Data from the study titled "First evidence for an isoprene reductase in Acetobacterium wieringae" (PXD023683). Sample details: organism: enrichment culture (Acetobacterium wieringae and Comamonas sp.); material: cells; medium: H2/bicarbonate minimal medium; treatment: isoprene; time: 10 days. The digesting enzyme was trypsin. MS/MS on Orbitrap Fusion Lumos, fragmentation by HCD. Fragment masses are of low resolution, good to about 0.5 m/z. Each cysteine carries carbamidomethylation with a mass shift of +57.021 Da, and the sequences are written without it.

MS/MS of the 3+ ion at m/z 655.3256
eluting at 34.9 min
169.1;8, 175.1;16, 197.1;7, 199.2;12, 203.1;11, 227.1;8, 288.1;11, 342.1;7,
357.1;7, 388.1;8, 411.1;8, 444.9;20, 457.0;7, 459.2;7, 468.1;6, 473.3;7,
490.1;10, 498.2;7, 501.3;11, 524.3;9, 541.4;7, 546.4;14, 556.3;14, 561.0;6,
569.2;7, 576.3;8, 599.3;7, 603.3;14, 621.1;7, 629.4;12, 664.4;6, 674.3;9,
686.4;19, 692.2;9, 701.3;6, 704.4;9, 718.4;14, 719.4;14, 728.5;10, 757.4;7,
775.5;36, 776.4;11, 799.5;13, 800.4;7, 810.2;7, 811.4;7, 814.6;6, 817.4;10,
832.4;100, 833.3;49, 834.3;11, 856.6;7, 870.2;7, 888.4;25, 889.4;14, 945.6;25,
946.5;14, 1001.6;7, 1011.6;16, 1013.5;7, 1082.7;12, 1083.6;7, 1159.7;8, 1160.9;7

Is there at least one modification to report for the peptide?
No, nothing to report.

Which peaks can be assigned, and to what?
* 459.2 = y5
* 546.4 = y6
* 718.4 = y8
* 775.5 = y9
* 832.4 = y10
* 945.6 = y11
* 473.3 = y11^2
* 1159.7 = y13
* 203.1 = b2
* 621.1 = b6
* 692.2 = b7
* 757.4 = y9-H2O
* 603.3 = b6-H2O
* 674.3 = b7-H2O
* 888.4 = b9-H2O
* 1001.6 = b10-H2O
* 501.3 = b10-H2O^2
* 175.1 = a2
* 776.4 = y9 13C
* 833.3 = y10 13C
* 889.4 = b9-H2O 13C
* 946.5 = y11 13C

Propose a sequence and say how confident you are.
* AMSDSEAITIIGGGDSAAAVK - 99%

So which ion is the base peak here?
The m/z 832.4 peak is y10, meaning the last 10 residues (GGGDSAAAVK), charge 1+.

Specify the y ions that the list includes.
y5, y6, y8, y9, y10, y11 and y13.

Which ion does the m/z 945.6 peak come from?
Peak at m/z 945.6, assigned y11: the last 11 residues (IGGGDSAAAVK), charge 1+.